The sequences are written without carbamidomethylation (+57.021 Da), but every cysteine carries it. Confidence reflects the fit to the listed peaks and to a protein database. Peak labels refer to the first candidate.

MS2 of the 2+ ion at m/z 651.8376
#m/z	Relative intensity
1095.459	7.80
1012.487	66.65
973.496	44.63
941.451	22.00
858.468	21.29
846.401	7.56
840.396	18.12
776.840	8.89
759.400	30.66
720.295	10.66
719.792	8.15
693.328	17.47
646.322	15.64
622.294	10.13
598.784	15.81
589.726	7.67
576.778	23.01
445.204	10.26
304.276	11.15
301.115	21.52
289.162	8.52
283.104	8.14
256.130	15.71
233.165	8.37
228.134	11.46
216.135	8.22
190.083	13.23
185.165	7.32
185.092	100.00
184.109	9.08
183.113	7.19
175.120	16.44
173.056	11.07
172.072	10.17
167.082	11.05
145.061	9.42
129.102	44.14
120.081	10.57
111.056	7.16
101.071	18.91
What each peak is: y1+ +R (175.12); y5+ (646.32); y6+ +L (759.40); y7+ +V (858.47); y8+ +D (973.50); b5+ (445.20)
Best match: GGSKDVLNEVER
Confidence: 90%
Also possible: n/a
PTMs: none
Formula: C53H91N17O21
Monoisotopic mass: 1301.6575 Da
Precursor error: +2.4 ppm
Matched intensity: 19%
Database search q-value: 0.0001
Protein match: T-complex protein 1 subunit gamma (TGGT1_205440, A0A125YIY0)
Protein positions: 381-392
Taxon: Toxoplasma gondii
Order not shown by the fragments: G1-K4, N8-E11

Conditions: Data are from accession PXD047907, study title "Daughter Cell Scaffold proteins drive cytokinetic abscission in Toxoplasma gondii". The material is from Toxoplasma gondii GT1. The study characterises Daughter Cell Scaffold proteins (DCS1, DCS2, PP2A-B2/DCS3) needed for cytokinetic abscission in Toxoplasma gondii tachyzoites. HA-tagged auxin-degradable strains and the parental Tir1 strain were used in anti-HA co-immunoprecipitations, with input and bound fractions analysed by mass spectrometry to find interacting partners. The sample: material: tachyzoites. Protease: trypsin. The peptides were measured on Q Exactive.